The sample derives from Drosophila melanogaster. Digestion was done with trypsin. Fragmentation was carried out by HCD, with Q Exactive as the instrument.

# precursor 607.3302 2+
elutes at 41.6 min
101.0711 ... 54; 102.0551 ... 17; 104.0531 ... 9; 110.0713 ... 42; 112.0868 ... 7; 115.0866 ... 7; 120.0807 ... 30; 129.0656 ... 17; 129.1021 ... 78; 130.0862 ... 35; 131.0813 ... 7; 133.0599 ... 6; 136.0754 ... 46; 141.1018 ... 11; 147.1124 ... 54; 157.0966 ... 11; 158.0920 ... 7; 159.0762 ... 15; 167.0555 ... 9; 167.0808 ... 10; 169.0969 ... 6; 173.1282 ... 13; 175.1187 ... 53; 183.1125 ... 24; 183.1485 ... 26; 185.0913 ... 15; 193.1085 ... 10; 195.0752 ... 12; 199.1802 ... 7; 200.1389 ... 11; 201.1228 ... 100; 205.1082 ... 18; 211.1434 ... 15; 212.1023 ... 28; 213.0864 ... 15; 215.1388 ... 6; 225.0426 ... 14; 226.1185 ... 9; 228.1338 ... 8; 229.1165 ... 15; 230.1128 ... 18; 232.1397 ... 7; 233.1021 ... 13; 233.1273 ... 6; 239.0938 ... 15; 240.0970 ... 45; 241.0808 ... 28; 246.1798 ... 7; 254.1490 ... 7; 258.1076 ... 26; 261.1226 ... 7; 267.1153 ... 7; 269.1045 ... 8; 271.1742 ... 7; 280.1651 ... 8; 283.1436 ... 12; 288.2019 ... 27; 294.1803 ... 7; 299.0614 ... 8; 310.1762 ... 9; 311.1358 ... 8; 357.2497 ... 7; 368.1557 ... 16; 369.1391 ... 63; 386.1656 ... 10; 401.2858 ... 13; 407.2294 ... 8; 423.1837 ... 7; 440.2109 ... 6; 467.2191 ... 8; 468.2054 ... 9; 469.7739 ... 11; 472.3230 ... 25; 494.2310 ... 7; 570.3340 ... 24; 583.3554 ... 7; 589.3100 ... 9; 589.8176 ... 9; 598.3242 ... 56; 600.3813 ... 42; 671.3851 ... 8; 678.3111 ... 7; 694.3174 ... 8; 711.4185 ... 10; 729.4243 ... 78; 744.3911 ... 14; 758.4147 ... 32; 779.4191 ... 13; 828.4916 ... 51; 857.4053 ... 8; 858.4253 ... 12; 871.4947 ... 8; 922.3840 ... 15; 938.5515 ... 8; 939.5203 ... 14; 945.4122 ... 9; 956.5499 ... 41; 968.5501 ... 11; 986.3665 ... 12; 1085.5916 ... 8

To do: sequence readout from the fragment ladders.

For the precursor at m/z 607.3302 in charge state 2+, the neutral mass is 1212.646 Da.

The y-ion series, read from the C-terminus, with a start of 19.018 (water plus a proton):
y1 175.1187: +156.1009 = R
y2 288.2019: +113.0832 = L/I
y3 401.2858: +113.0839 = L/I
y4 472.3230: +71.0372 = A
y5 600.3813: +128.0583 = Q
y6 729.4243: +129.0430 = E
y7 828.4916: +99.0673 = V
y8 956.5499: +128.0583 = Q
y9 1085.5916: +129.0417 = E
MH+ exceeds the last y ion by 128.06, corresponding to Q

The b-ion series, read from the N-terminus, with a start of 1.007 (one proton):
b2 258.1076: +257.1003 = possibly A + W, or E + Q
b3 386.1656: +128.0580 = Q

This spectrum was matched to QEQVEQAILR, which has a computed mass of 1212.646 Da. The steps do not tell L from I, so the letters chosen there are not shown by the ladders.

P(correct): 0.99
Peak assignments:
a1 101.0711
imm E 102.0551
imm R-NH3 112.0868
y1-NH3 158.0920
y1 175.1187
a2 230.1128
b2-H2O 240.0970
b2-NH3 241.0808
b2 258.1076
y2-NH3 271.1742
y2 288.2019
b3-H2O 368.1557
b3-NH3 369.1391
b3 386.1656
y3 401.2858
b4-H2O 467.2191
b4-NH3 468.2054
y8-H2O++ 469.7739
y4 472.3230
y5-NH3 583.3554
precursor-H2O++ 598.3242
y5 600.3813
y6-H2O 711.4185
y6 729.4243
y7 828.4916
y8-NH3 939.5203
y8 956.5499
y9 1085.5916